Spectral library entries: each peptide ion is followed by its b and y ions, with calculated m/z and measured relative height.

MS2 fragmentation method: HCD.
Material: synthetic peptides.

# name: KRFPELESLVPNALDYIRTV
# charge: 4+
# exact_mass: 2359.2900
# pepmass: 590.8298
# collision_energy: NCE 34
idx peak_mz Intensity label
1 118.086 20 y(1)+
2 219.134 20 y(2)+
3 326.195 20 y(5)++
4 375.235 110 y(3)+
5 386.229 10 b(6)++
6 450.751 20 b(7)++
7 488.319 240 y(4)+
8 494.267 90 b(8)++
9 494.609 30 b(13)+++
10 550.809 300 b(9)++
11 581.317 50 y(10)++
12 600.343 589 b(10)++
13 648.869 30 b(11)++
14 651.382 430 y(5)+
15 658.367 20 b(5)+
16 705.891 180 b(12)++
17 741.409 190 b(13)++
18 748.411 40 b(19)+++
19 766.409 999 y(6)+
20 771.451 20 b(6)+
21 855.465 30 b(15)++
22 879.493 150 y(7)+
23 900.494 40 b(7)+
24 950.531 60 y(8)+
25 987.526 30 b(8)+
26 1064.573 40 y(9)+
27 1100.610 50 b(9)+
28 1161.626 20 y(10)+
29 1199.678 170 b(10)+
$$$$

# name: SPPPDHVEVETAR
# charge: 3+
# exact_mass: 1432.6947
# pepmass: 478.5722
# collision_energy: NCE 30
idx peak_mz Intensity label
1 175.119 20 y(1)+
2 185.092 100 b(2)+
3 347.204 40 y(3)+
4 470.746 50 y(8)++
5 476.246 30 y(4)+
6 528.259 30 y(9)++
7 575.315 50 y(5)+
8 576.786 180 y(10)++
9 625.312 999 y(11)++
10 704.357 90 y(6)+
11 803.426 40 y(7)+
12 940.485 30 y(8)+
13 1055.512 10 y(9)+
14 1152.564 20 y(10)+
$$$$

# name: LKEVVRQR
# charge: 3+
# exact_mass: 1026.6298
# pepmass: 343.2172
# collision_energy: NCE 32
idx peak_mz Intensity label
1 175.119 400 y(1)+
2 279.677 30 y(4)++
3 303.178 110 y(2)+
4 329.211 280 y(5)++
5 393.733 829 y(6)++
6 457.780 999 y(7)++
7 459.279 30 y(3)+
8 558.347 40 y(4)+
9 657.415 50 y(5)+
10 786.458 50 y(6)+
$$$$

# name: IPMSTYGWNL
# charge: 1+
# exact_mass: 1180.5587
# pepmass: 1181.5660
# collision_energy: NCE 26
idx peak_mz Intensity label
1 530.264 260 b(5)+
2 652.309 240 y(5)+
3 693.328 519 b(6)+
4 750.349 420 b(7)+
5 753.357 170 y(6)+
6 840.389 160 y(7)+
7 936.428 999 b(8)+
8 1050.471 889 b(9)+
9 1068.482 979 y(9)+
$$$$

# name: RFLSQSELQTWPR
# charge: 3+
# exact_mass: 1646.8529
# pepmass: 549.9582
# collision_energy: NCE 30
idx peak_mz Intensity label
1 175.119 170 y(1)+
2 272.172 549 y(2)+
3 280.153 10 y(4)++
4 304.177 60 b(2)+
5 316.679 20 b(5)++
6 344.182 30 y(5)++
7 360.195 20 b(6)++
8 400.724 60 y(6)++
9 417.261 220 b(3)+
10 424.717 20 b(7)++
11 458.251 350 y(3)+
12 481.259 20 b(8)++
13 504.293 180 b(4)+
14 559.299 869 y(4)+
15 595.812 30 b(10)++
16 632.352 490 b(5)+
17 687.357 829 y(5)+
18 719.383 250 b(6)+
19 800.441 420 y(6)+
20 848.426 999 b(7)+
21 929.484 90 y(7)+
22 961.510 200 b(8)+
23 1016.516 100 y(8)+
24 1089.569 60 b(9)+
25 1190.616 20 b(10)+
$$$$

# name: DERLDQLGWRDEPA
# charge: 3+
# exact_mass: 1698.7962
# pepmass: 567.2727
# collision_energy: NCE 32
idx peak_mz Intensity label
1 187.108 320 y(2)+
2 245.077 20 b(2)+
3 315.148 40 b(5)++
4 379.177 40 b(6)++
5 401.178 40 b(3)+
6 435.719 10 b(7)++
7 514.262 50 b(4)+
8 587.278 60 y(5)+
9 629.289 230 b(5)+
10 635.320 70 b(10)++
11 692.834 180 b(11)++
12 757.348 999 b(6)+
13 773.358 110 y(6)+
14 830.379 420 y(7)+
15 870.432 30 b(7)+
16 927.453 30 b(8)+
17 943.463 50 y(8)+
$$$$

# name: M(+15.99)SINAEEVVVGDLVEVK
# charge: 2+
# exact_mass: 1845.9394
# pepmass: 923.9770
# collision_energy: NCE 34
idx peak_mz Intensity label
1 147.113 240 y(1)+
2 235.075 779 b(2)+
3 246.181 310 y(2)+
4 348.159 999 b(3)+
5 375.224 330 y(3)+
6 462.202 190 b(4)+
7 474.292 280 y(4)+
8 533.239 360 b(5)+
9 587.376 430 y(5)+
10 662.281 40 b(6)+
11 702.403 150 y(6)+
12 759.425 819 y(7)+
13 791.324 90 b(7)+
14 858.493 729 y(8)+
15 890.392 100 b(8)+
16 957.562 719 y(9)+
17 989.461 70 b(9)+
18 1056.630 340 y(10)+
19 1185.672 340 y(11)+
20 1314.715 370 y(12)+
21 1385.752 210 y(13)+
22 1499.795 330 y(14)+
23 1612.879 30 y(15)+
$$$$

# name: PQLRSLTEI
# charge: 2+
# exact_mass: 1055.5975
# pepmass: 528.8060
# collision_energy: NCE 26
idx peak_mz Intensity label
1 132.102 200 y(1)+
2 226.119 240 b(2)+
3 261.145 70 y(2)+
4 339.203 40 b(3)+
5 348.214 50 b(6)++
6 362.192 70 y(3)+
7 398.737 190 b(7)++
8 463.259 999 b(8)++
9 480.280 20 y(8)++
10 495.304 50 b(4)+
11 582.336 20 b(5)+
12 695.420 230 b(6)+
13 718.409 80 y(6)+
14 796.468 340 b(7)+
15 831.493 380 y(7)+
16 925.510 480 b(8)+
17 959.552 210 y(8)+
$$$$

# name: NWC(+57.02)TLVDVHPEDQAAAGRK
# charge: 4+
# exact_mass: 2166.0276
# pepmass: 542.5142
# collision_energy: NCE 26
idx peak_mz Intensity label
1 147.113 10 y(1)+
2 216.140 30 y(4)++
3 251.658 80 y(5)++
4 287.177 40 y(6)++
5 301.130 390 b(2)+
6 351.206 40 y(7)++
7 360.235 100 y(3)+
8 393.867 50 y(11)+++
9 426.890 250 y(12)+++
10 431.272 210 y(4)+
11 461.160 120 b(3)+
12 465.232 60 y(13)+++
13 498.255 200 y(14)+++
14 502.310 230 y(5)+
15 521.767 500 y(10)++
16 535.950 180 y(15)+++
17 562.208 10 b(4)+
18 569.632 330 y(16)+++
19 573.347 90 y(6)+
20 590.297 130 y(11)++
21 622.976 999 y(17)+++
22 639.831 230 y(12)++
23 674.315 30 b(18)+++
24 685.002 20 y(18)+++
25 697.345 460 y(13)++
26 701.405 30 y(7)+
27 733.822 20 b(12)++
28 746.879 709 y(14)++
29 797.851 30 b(13)++
30 803.421 490 y(15)++
31 816.432 20 y(8)+
32 833.370 10 b(14)++
33 853.945 120 y(16)++
34 889.387 10 b(7)+
35 1042.528 120 y(10)+
$$$$

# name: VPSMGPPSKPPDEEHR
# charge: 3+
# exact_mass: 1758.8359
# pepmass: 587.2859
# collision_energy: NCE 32
idx peak_mz Intensity label
1 175.119 120 y(1)+
2 197.128 90 b(2)+
3 284.160 70 b(3)+
4 312.178 140 y(2)+
5 391.675 80 y(6)++
6 415.201 20 b(4)+
7 440.201 679 y(7)++
8 441.220 40 y(3)+
9 472.222 40 b(5)+
10 504.249 20 y(8)++
11 547.765 10 y(9)++
12 569.275 20 b(6)+
13 570.263 140 y(4)+
14 596.291 150 y(10)++
15 644.818 599 y(11)++
16 673.328 430 y(12)++
17 685.290 50 y(5)+
18 738.849 300 y(13)++
19 753.360 30 b(8)+
20 782.365 999 y(14)++
21 830.891 230 y(15)++
22 879.396 659 y(7)+
23 881.455 70 b(9)+
24 1007.490 30 y(8)+
25 1094.522 40 y(9)+
26 1191.575 80 y(10)+
27 1288.628 10 y(11)+
$$$$